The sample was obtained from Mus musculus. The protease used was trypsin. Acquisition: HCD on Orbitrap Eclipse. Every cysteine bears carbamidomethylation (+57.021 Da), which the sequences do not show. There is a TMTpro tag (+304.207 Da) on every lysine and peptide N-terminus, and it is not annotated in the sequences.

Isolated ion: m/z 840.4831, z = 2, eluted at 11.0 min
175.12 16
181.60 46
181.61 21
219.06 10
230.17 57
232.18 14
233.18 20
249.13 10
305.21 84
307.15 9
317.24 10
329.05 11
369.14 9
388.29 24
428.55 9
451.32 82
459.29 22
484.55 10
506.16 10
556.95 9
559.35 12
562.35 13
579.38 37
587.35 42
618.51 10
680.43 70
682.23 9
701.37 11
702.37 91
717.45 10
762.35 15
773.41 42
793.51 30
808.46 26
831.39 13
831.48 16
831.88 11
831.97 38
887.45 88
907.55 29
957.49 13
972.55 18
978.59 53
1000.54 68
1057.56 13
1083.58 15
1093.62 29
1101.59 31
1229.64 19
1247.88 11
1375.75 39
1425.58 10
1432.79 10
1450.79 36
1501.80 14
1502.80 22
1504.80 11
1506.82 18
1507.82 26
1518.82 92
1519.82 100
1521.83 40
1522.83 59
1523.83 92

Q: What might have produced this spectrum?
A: PGQDANLTQK
Estimated confidence: almost certain

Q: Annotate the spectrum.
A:
y1 451.32
y2 579.38
y3 680.43
y4 793.51
y5 907.55
y6 978.59
y7 1093.62
b2 459.29
b3 587.35
b4 702.37
b5 773.41
b6 887.45
b7 1000.54
b8 1101.59
b9 1229.64
y2-NH3 562.35
b8-H2O 1083.58
a3 559.35
a7 972.55
precursor-H2O++ 831.48
precursor-NH3++ 831.97
whole tag 305.21

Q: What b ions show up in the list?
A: b2, b3, b4, b5, b6, b7, b8 and b9.

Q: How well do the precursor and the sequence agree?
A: We calculate m/z 840.4822, so the error is +1.0 ppm.